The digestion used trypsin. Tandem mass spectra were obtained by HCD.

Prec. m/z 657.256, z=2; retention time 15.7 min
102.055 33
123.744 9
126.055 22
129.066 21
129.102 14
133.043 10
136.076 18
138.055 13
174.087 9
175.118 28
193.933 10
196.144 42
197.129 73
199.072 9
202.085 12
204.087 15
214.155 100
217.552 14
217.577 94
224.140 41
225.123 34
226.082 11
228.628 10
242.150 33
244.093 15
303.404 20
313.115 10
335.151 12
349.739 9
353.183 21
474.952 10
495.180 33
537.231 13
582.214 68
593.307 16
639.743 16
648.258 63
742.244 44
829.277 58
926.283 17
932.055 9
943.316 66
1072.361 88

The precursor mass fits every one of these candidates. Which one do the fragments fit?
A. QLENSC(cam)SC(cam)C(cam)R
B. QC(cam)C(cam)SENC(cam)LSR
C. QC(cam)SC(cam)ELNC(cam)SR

Option A: QLENSC(cam)SC(cam)C(cam)R. Counting the matched b and y ions gives 9 for A, 1 for B and 1 for C.

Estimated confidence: near certain, 99%
Fragment matches: 102.06 immonium E; 133.04 immonium C(cam); 175.12 y_1; 214.16 a_2; 224.14 b_2-H2O; 225.12 b_2-NH3; 226.08 internal-EN-H2O; 242.15 b_2; 244.09 internal-EN; 335.15 y_2; 353.18 b_3-H2O; 495.18 y_3; 582.21 y_4; 648.26 p-H2O^2; 742.24 y_5; 829.28 y_6; 926.28 y_7-NH3; 943.32 y_7; 1072.36 y_8